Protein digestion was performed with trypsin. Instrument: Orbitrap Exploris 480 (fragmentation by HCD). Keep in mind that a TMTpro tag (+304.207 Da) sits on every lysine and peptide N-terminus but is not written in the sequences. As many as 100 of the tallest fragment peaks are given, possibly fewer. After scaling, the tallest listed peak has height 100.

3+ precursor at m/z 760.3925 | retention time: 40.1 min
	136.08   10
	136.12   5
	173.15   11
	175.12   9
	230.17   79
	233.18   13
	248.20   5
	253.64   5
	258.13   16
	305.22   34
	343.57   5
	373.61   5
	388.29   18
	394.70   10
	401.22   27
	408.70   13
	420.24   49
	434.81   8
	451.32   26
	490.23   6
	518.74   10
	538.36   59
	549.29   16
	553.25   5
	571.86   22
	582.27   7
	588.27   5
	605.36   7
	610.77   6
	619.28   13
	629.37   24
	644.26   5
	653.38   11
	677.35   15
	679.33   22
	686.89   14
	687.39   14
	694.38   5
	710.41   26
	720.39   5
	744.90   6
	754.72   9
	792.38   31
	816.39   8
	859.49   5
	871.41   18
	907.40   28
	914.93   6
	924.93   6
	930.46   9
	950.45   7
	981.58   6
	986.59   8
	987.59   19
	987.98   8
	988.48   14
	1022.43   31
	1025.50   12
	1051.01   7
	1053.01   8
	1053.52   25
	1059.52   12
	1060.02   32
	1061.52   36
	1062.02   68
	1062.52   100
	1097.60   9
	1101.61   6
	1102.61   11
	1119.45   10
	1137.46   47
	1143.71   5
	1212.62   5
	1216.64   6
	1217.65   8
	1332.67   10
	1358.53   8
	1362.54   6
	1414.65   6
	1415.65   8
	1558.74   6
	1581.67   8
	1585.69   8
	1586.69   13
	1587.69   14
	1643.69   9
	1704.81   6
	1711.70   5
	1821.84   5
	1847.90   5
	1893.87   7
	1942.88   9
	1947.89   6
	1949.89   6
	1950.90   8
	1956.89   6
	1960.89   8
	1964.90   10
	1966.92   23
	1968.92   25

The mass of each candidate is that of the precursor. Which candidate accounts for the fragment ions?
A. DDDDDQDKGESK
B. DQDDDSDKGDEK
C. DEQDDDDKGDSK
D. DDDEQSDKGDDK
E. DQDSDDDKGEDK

DEQDDDDKGDSK, labeled C.

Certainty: confident
Labelled peaks:
  451.32 y1
  538.36 y2
  653.38 y3
  710.41 y4
  571.86 y5^2+
  629.37 y6^2+
  686.89 y7^2+
  930.46 y11^2+
  420.24 b1
  549.29 b2
  677.35 b3
  792.38 b4
  907.40 b5
  1022.43 b6
  1137.46 b7
  871.41 b10^2+
  914.93 b11^2+
  1119.45 b7-H2O
  754.72 prec-NH3^3+
  605.36 internal DKG
  720.39 internal DDKG
  305.22 cleaved tag
  687.39 y7^2+ M+1